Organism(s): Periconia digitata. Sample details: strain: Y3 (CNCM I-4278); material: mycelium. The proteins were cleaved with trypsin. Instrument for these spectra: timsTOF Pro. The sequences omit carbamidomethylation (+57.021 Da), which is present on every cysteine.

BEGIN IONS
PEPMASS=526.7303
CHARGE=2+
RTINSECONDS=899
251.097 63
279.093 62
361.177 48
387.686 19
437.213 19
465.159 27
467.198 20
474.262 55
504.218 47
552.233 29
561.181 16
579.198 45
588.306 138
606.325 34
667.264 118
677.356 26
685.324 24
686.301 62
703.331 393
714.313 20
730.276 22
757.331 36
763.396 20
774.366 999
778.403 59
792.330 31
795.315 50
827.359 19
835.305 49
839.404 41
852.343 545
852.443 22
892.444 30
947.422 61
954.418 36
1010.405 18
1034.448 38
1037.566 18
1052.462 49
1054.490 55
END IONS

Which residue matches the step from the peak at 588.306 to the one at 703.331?
The peaks are 115.025 apart, matching aspartate (D) with residue mass 115.027.

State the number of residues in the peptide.
A total of 9 residues.

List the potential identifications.
DYADNIDAR
Chance of being right: 99%
Also possible: none found

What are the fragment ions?
- 774.37: y7
- 703.33: y6
- 588.31: y5
- 251.10: a2
- 686.30: y6-17
- 279.09: b2
- 474.26: y4
- 361.18: y3
- 579.20: b5
- 757.33: y7-17
- 465.16: b4
- 685.32: y6-18
- 387.69: y7^2
- 561.18: b5-18

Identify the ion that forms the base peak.
Ion: y7. m/z: 774.366. Corresponds to the last 7 residues (ADNIDAR), charge 1+.

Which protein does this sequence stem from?
Het-C-domain-containing protein (PDIGIT_LOCUS12639, A0A9W4UNZ0), residues 141 to 149.